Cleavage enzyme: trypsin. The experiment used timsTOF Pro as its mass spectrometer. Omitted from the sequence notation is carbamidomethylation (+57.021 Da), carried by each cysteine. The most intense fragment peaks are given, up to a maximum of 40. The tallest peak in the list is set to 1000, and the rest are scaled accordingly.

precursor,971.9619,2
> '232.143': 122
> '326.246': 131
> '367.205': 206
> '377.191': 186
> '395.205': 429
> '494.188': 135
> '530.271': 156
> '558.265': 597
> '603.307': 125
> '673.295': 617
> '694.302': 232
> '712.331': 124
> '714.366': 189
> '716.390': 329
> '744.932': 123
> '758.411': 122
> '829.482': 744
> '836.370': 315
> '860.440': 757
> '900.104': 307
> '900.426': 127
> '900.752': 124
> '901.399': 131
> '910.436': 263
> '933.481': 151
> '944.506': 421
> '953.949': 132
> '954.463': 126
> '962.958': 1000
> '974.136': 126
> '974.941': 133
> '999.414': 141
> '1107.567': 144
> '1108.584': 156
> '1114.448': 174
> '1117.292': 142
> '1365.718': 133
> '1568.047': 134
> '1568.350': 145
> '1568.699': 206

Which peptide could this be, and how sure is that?
  HGSIYDYYDILEEIGR: 0.99

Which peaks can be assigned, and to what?
232.143 y2, 377.191 b4-H2O, 395.205 b4, 530.271 a5, 558.265 b5, 603.307 y5, 673.295 b6, 716.390 y6, 829.482 y7, 836.370 b7, 944.506 y8, 962.958 p-H2O++, 999.414 b8, 1107.567 y9, 1114.448 b9

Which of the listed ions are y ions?
y2, y5, y6, y7, y8 and y9.

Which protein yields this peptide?
non-specific serine/threonine protein kinase (EDS130_LOCUS7710, A0A813X2V2, Adineta ricciae), residues 3792 to 3807 (other genes whose proteins hold it: 9).